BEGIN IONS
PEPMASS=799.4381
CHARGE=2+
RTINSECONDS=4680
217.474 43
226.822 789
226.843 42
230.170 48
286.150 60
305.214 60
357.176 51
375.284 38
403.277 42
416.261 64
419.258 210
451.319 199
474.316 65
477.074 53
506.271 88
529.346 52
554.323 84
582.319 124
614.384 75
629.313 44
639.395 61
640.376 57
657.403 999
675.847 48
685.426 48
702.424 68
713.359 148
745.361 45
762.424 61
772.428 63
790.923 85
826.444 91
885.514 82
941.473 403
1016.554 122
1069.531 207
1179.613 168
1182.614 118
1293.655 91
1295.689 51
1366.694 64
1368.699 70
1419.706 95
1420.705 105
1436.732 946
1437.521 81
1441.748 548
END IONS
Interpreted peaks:
y3 +IQR: 416.26
y4 +L: 529.35
y5 +Q: 657.40
y6 +D: 772.43
y7 +L: 885.51
y8 +M: 1016.55
y9 +Y: 1179.61
b1 +[+304.2071]-N: 419.26
b2 +Y: 582.32
b3 +M: 713.36
b4 +L: 826.44
b5 +D: 941.47
b6 +Q: 1069.53
b7 +L: 1182.61
b8 +I: 1295.69
y2-NH3: 286.15
y5-NH3: 640.38
a2: 554.32
precursor-NH3²⁺: 790.92
internal-LDQ: 357.18
cleaved tag: 305.21
Shortlist:
#1 [+304.2071]-NYMLDQLIQR - 0.99
Formula: C64[13C]7H117N17[15N]2O20S
Theoretical neutral mass: 1596.8619 Da
Matched intensity: 46%
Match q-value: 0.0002
From protein: Sulfatase N-terminal domain-containing protein (Bd0476, Q6MQJ0)
Species: Bdellovibrio bacteriovorus
Measured neutral mass: 1596.862 Da

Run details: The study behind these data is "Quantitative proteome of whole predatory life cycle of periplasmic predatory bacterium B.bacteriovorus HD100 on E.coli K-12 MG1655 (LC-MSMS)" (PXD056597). The sample derives from Bdellovibrio bacteriovorus HD100. The sample: strain: HD100 and K-12 MG1655; material: cell pellet; genotype: wild type; medium: Ca/HEPES buffer. Proteins were cut into peptides with trypsin. Note that the instrument was Orbitrap Fusion Lumos.